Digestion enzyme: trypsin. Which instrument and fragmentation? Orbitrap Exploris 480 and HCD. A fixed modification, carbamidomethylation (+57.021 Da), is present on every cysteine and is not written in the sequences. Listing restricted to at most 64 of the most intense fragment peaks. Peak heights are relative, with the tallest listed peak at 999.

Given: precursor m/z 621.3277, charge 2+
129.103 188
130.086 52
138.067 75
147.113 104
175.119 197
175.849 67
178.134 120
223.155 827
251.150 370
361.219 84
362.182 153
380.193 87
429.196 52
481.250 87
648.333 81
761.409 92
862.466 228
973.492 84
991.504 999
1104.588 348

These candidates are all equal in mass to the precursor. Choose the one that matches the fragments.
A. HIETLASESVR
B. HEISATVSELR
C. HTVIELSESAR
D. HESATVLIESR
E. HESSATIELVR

The answer is A, HIETLASESVR.

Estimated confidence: firm
Assignments: 175.12 [y1]; 223.16 [a2]; 251.15 [b2]; 361.22 [y3]; 362.18 [b3-H2O]; 380.19 [b3]; 648.33 [y6]; 761.41 [y7]; 862.47 [y8]; 973.49 [y9-H2O]; 991.50 [y9]; 1104.59 [y10]